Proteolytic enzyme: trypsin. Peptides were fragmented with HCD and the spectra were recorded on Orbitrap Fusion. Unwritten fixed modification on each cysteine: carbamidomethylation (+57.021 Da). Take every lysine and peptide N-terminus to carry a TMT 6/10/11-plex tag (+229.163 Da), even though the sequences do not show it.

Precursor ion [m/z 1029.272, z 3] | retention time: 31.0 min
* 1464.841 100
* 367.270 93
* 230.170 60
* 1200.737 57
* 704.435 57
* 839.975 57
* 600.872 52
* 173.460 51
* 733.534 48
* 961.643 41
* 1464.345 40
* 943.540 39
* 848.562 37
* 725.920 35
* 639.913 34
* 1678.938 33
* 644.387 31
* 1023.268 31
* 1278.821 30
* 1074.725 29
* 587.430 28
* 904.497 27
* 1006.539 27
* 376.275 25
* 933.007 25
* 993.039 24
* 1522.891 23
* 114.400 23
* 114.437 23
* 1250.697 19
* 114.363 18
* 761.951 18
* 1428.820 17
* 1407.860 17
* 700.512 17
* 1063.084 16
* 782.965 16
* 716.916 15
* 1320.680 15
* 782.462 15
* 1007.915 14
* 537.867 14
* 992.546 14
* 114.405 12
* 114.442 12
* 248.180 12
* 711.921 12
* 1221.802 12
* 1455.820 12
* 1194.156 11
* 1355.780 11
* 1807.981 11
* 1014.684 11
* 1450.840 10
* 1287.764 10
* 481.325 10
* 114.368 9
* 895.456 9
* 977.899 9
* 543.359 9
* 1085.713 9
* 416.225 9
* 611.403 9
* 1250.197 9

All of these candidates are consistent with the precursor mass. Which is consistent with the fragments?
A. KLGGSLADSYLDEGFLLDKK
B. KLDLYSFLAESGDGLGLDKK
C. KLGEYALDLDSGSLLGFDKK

Answer: A, KLGGSLADSYLDEGFLLDKK.

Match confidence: 99%
Identified fragments:
mz,ion
376.275,y1
733.534,y2
367.270,y2²⁺
848.562,y3
961.643,y4
481.325,y4²⁺
1074.725,y5
537.867,y5²⁺
1221.802,y6
611.403,y6²⁺
1278.821,y7
639.913,y7²⁺
1407.860,y8
704.435,y8²⁺
1522.891,y9
761.951,y9²⁺
943.540,y12²⁺
1250.197,y19²⁺
587.430,b1
700.512,b2
1014.684,b6
1085.713,b7
543.359,b7²⁺
1200.737,b8
600.872,b8²⁺
1287.764,b9
644.387,b9²⁺
1450.840,b10
725.920,b10²⁺
782.462,b11²⁺
1678.938,b12
839.975,b12²⁺
1807.981,b13
904.497,b13²⁺
933.007,b14²⁺
1006.539,b15²⁺
1063.084,b16²⁺
1355.780,b19²⁺
992.546,y13-NH3²⁺
716.916,b10-H2O²⁺
1023.268,p-H2O³⁺
230.170,cleaved tag
782.965,b11²⁺ 13C
993.039,y13-NH3²⁺ 13C
1250.697,y19²⁺ 13C